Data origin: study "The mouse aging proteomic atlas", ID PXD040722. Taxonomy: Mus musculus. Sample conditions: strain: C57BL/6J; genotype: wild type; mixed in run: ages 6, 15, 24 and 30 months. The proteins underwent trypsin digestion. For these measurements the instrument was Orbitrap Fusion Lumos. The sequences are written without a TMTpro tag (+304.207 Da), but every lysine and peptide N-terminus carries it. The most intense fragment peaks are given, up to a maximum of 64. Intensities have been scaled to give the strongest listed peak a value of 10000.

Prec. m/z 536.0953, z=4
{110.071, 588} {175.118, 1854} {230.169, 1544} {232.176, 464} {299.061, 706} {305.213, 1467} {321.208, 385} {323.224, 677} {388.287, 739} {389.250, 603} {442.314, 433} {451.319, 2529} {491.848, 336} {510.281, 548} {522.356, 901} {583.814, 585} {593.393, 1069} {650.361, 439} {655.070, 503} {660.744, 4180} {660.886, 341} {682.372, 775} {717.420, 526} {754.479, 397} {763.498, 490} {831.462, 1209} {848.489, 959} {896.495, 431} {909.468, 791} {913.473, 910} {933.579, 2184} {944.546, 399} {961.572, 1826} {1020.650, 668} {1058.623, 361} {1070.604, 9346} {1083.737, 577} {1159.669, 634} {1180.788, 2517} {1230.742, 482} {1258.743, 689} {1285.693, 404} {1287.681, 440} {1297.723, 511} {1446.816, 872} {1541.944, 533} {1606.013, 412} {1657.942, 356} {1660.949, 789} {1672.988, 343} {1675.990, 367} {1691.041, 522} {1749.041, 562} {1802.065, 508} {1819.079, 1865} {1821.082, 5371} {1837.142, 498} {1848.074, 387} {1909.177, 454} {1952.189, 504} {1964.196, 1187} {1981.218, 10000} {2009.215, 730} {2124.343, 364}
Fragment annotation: 451.319 [y1], 1180.788 [y5], 933.579 [a6], 961.572 [b6], 305.213 [intact tag], 831.462 [b5-NH3], 848.489 [b5], 1258.743 [b9], 1159.669 [b8], 1083.737 [y4], 717.420 [b4-NH3], 1691.041 [b10], 1230.742 [a9], 442.314 [y2(2+)], 944.546 [b6-NH3], 1058.623 [b7], 491.848 [y3(2+)]
Best candidate: SRVSNLPTVKK
ID confidence: 99%
Other possibilities: none close
Mods: only the fixed ones
Theoretical neutral mass: 2140.3514 Da
Share of listed intensity explained: 24%
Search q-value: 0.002
Protein's organism: Mus musculus
Measured neutral mass: 2140.352 Da